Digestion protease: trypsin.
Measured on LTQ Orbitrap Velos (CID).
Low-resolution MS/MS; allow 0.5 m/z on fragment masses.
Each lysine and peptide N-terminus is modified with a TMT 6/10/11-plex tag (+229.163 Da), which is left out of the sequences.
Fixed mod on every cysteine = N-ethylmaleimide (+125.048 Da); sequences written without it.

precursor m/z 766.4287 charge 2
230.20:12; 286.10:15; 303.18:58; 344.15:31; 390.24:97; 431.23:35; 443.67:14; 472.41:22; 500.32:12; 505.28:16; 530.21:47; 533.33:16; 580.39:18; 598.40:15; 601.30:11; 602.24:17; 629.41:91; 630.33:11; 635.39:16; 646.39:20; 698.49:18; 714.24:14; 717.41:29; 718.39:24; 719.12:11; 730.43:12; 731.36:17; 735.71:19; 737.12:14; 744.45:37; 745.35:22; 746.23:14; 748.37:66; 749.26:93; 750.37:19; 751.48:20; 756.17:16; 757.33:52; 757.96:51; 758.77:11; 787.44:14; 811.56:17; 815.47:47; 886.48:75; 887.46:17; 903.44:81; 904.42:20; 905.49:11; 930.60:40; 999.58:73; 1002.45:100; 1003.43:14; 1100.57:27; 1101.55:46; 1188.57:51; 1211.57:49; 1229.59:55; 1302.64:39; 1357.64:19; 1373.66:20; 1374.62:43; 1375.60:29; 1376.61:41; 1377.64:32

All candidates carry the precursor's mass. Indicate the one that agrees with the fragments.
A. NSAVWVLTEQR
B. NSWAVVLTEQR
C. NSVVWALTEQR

Candidate C.

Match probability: 0.99
Peak identities: [(286.10, "y2-NH3"), (303.18, "y2"), (344.15, "b1"), (431.23, "b2"), (530.21, "b3"), (533.33, "y4"), (601.30, "a4"), (629.41, "b4"), (630.33, "b4 M+1"), (646.39, "y5"), (717.41, "y6"), (757.33, "p-H2O^2"), (787.44, "a5"), (815.47, "b5"), (886.48, "b6"), (887.46, "b6 M+1"), (903.44, "y7"), (904.42, "y7 M+1"), (999.58, "b7"), (1002.45, "y8"), (1003.43, "y8 M+1"), (1100.57, "b8"), (1101.55, "y9"), (1188.57, "y10"), (1229.59, "b9"), (1357.64, "b10")]